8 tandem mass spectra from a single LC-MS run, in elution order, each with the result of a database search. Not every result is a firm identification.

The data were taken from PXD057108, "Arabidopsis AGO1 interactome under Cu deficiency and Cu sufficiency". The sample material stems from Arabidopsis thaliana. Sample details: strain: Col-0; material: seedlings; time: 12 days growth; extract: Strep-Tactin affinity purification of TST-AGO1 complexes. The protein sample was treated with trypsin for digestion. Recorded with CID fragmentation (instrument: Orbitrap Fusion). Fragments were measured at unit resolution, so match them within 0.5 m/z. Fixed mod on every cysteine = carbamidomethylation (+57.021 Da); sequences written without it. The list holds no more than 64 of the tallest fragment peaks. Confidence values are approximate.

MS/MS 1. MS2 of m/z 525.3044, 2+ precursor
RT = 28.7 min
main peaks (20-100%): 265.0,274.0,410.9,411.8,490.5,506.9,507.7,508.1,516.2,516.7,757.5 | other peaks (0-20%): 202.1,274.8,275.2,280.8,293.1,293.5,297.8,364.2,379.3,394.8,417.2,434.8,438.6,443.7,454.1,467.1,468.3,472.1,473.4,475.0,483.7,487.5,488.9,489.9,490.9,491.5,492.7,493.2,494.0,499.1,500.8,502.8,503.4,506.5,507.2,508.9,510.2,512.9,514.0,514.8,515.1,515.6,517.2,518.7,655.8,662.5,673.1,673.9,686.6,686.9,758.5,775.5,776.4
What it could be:
  YEAAQVLKK (confidence 0.99)
PTMs: none
Marked peaks: {"y6": 686.6, "y7": 757.5, "y7^2": 379.3, "b2": 293.1, "b3": 364.2, "b6": 662.5, "b7": 775.5, "b4-18": 417.2, "a2": 265.0, "parent-18^2": 516.7, "y7 iso1": 758.5, "b7 iso1": 776.4}

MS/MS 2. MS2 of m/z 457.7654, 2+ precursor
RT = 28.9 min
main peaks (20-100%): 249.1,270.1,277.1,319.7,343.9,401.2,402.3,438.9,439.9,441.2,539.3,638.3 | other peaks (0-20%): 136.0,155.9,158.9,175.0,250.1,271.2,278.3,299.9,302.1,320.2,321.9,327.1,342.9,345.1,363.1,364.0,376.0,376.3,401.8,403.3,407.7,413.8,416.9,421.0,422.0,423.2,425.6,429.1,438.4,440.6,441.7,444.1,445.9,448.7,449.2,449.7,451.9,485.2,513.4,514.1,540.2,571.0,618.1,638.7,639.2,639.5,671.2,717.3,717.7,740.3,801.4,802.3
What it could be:
  IYVHGGLR (confidence 0.99)
PTMs: none
Marked peaks: {"y1": 175.0, "y4": 402.3, "y5": 539.3, "y6": 638.3, "y6^2": 319.7, "y7": 801.4, "y7^2": 401.2, "b2": 277.1, "b3": 376.3, "b4": 513.4, "b7": 740.3, "a2": 249.1, "a4": 485.2, "y2-18 or y5^2": 270.1, "parent-18^2": 448.7, "imm(Y)": 136.0, "y4 iso1": 403.3, "y5 iso1": 540.2}

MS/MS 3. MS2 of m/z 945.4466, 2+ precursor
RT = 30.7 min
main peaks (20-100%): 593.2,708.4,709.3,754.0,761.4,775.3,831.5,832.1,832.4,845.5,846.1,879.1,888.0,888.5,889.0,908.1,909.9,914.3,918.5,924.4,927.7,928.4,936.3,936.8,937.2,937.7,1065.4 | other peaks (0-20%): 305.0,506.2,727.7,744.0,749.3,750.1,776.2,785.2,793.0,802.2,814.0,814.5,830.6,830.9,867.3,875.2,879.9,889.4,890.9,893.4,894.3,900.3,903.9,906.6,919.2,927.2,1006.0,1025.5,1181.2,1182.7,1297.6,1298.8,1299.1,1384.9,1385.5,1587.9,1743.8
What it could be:
  SISFSSSGRDSSVSSNSAK (confidence 0.90)
PTMs: none
Marked peaks: {"y3": 305.0, "y5": 506.2, "y6": 593.2, "y16^2": 802.2, "y17^2": 845.5, "b13": 1297.6, "b14": 1384.9, "b18": 1743.8, "y8-18": 761.4, "parent-18^2": 936.3}

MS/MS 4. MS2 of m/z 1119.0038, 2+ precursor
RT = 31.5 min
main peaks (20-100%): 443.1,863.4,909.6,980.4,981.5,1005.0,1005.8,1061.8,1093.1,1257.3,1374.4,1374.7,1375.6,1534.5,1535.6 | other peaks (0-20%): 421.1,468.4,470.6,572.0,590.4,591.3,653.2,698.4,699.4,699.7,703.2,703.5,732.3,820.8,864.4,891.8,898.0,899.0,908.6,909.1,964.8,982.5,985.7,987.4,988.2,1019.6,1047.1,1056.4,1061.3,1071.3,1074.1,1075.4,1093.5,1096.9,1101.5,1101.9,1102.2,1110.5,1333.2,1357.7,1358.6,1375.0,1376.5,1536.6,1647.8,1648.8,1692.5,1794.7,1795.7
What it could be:
  AENKFLCPCHGSQYNAQGR (confidence 0.90)
PTMs: only the fixed ones
Marked peaks: {"y9": 980.4, "y12": 1374.4, "y13": 1534.5, "y14": 1647.8, "y15": 1794.7, "y15^2": 898.0, "b4": 443.1, "b5": 590.4, "b6": 703.5, "b7": 863.4, "b10": 1257.3, "b14": 1692.5, "b5-18": 572.0, "b7 iso1": 864.4, "y13 iso1": 1535.6, "y14 iso1": 1648.8, "y15 iso1": 1795.7}

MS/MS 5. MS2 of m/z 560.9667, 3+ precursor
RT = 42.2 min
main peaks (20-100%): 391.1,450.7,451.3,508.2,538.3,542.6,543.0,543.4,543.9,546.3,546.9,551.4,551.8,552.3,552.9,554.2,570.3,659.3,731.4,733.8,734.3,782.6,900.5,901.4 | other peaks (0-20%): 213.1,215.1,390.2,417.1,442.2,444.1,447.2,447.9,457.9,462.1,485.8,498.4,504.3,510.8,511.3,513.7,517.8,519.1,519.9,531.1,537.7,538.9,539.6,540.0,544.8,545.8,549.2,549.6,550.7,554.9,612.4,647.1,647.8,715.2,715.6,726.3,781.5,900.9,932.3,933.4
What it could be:
  DVKVQPNPDEVAEIK (confidence 0.90)
PTMs: none
Marked peaks: {"y8": 900.5, "y8^2": 450.7, "y13^2": 733.8, "b2": 215.1, "b5": 570.3, "b7": 781.5, "b7^2": 391.1, "b12^2": 647.1, "b5-18": 552.3}

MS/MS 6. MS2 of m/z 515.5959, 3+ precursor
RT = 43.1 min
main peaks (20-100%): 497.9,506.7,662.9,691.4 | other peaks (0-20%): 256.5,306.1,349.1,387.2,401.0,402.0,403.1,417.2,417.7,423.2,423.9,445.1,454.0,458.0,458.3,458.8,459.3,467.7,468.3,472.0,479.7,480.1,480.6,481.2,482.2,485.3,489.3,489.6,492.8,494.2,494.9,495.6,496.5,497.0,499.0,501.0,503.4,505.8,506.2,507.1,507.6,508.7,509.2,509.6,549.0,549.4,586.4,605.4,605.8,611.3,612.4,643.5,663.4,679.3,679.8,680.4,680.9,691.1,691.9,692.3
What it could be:
  YGDIDRITVYSSR (confidence 0.99)
PTMs: none
Marked peaks: {"y3": 349.1, "y5": 611.3, "y9^2": 549.0, "y10^2": 605.4, "y11^2": 662.9, "y12^2": 691.4, "b8^2": 467.7, "b8-18^2": 458.8, "y5 iso1": 612.4}

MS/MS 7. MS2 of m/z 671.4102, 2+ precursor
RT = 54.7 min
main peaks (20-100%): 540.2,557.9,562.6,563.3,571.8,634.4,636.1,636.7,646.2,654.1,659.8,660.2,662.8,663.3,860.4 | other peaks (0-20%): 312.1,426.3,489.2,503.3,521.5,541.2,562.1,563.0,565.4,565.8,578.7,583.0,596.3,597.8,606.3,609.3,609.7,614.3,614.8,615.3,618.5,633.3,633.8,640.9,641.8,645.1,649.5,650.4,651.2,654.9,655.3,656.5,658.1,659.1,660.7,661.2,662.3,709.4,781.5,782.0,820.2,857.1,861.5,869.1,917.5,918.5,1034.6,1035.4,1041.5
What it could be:
  VIVIGGGIAGSLASK (confidence 0.90)
PTMs: none
Protein: FAD/NAD(P)-binding domain-containing protein (At3g44190, A0A654FCJ9)
Marked peaks: {"y7": 633.3, "y10": 860.4, "y11": 917.5, "y13^2": 565.4, "b3": 312.1, "b7": 596.3, "b8": 709.4, "parent-18^2": 662.8, "y10 iso1": 861.5, "y11 iso1": 918.5}

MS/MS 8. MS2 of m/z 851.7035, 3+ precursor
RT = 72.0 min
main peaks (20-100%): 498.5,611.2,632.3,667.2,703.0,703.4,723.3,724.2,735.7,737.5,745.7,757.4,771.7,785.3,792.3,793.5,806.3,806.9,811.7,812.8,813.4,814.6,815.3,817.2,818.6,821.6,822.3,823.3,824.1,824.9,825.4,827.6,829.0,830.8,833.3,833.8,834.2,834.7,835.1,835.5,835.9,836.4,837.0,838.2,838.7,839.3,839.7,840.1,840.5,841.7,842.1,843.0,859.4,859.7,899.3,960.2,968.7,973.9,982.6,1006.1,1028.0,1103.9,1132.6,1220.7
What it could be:
  CFGFVSYDSQAAAQNAIDMMNGR (confidence 0.60)
Marked peaks: {"y6": 723.3, "y7": 836.4, "y11": 1220.7, "y14^2": 745.7, "b12^2": 667.2, "b13^2": 703.0, "b16^2": 859.4, "y10-17": 1132.6, "b5 or y11^2": 611.2, "y6 iso1": 724.2}